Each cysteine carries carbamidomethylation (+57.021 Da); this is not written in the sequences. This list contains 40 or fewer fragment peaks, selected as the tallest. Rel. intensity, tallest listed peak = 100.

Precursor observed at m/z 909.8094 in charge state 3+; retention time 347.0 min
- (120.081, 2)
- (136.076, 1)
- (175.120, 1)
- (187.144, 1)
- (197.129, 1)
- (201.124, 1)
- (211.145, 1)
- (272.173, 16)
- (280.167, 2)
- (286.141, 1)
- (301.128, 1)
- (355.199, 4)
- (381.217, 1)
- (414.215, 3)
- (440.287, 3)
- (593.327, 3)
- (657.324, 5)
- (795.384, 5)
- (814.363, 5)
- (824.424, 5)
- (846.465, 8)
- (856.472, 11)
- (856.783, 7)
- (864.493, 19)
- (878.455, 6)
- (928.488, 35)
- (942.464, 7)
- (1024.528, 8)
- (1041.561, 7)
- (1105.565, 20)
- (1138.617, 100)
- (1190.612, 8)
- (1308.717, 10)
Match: YHLPAIEAESLSDFLLPM[+15.9949]LAIDPR
Chance of being right: 90%
Other contenders: none
Modifications: oxidation on M18; Theoretical neutral mass: 2726.3989 Da; Error: +2.7 ppm; Matched intensity: 40%; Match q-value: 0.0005; From protein: non-specific serine/threonine protein kinase (BN1205_056710, V4YQ01); Position in protein: 974-997; Protein's organism: Toxoplasma gondii
Assignments:
immonium F	120.081
immonium Y	136.076
y1	175.120
y2	272.173
b2	301.128
b3	414.215
int PM[+15.9949]LAID	657.324
b7	824.424
y8-CH4SO	864.493
y8	928.488
b9	1024.528
y9	1041.561
b20-H2O^2	1105.565

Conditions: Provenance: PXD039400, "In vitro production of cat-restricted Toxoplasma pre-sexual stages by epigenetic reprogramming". Species listed for the study: Homo sapiens and Toxoplasma gondii RH. Recorded for this sample: strain: RH AP2XII-1 mAID / AP2XI-2 mAID; material: infected human foreskin fibroblast cells; genotype: AP2XII-1 and AP2XI-2 conditional double knockdown (auxin-inducible degron); treatment: indole-3-acetic acid (AP2 depletion); time: 48 h; medium: DMEM with 10% fetal bovine serum. Digested with trypsin. Spectrometer: Q Exactive HF.